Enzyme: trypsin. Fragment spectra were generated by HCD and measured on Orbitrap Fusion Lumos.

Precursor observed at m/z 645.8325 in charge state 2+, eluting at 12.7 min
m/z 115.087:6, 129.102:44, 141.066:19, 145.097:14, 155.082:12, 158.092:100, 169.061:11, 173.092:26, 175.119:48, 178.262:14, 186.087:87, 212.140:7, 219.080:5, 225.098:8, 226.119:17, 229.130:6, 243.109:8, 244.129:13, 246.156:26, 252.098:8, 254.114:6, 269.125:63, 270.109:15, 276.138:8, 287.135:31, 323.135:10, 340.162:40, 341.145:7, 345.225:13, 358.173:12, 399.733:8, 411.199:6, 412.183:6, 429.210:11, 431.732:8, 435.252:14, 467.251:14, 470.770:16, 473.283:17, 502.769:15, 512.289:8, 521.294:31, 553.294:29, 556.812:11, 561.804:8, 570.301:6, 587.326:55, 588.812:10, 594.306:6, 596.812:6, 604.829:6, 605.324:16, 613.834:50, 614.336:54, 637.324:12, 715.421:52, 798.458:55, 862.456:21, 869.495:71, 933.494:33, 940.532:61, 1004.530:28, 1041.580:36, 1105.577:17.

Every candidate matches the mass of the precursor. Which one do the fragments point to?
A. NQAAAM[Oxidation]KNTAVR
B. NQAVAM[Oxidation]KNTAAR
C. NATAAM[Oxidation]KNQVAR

The answer is C, NATAAM[Oxidation]KNQVAR. Ion matches (b and y): 4 for A, 4 for B and 19 for C.

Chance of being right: 99%
Annotated peaks: 175.119 (y1) | 246.156 (y2) | 345.225 (y3) | 473.283 (y4) | 587.326 (y5) | 715.421 (y6) | 862.456 (y7) | 431.732 (y7^2) | 933.494 (y8) | 467.251 (y8^2) | 1004.530 (y9) | 502.769 (y9^2) | 1105.577 (y10) | 553.294 (y10^2) | 588.812 (y11^2) | 186.087 (b2) | 287.135 (b3) | 358.173 (b4) | 429.210 (b5) | 229.130 (y2-NH3) | 570.301 (y5-NH3) | 798.458 (y7-CH4SO) | 399.733 (y7-CH4SO^2) | 869.495 (y8-CH4SO) | 435.252 (y8-CH4SO^2) | 940.532 (y9-CH4SO) | 470.770 (y9-CH4SO^2) | 1041.580 (y10-CH4SO) | 521.294 (y10-CH4SO^2) | 556.812 (y11-CH4SO^2) | 169.061 (b2-NH3) | 269.125 (b3-H2O) | 270.109 (b3-NH3) | 340.162 (b4-H2O) | 341.145 (b4-NH3) | 411.199 (b5-H2O) | 412.183 (b5-NH3) | 158.092 (a2) | 613.834 (precursor-CH4SO^2) | 637.324 (precursor-NH3^2) | 145.097 (AT-CO internal) | 155.082 (AT-H2O internal) | 173.092 (AT internal) | 219.080 (AM[Oxidation] internal) | 226.119 (ATA-H2O internal) | 243.109 (NQ internal) | 244.129 (ATA internal) | 276.138 (M[Oxidation]K internal) | 614.336 (precursor-CH4SO^2 isotope)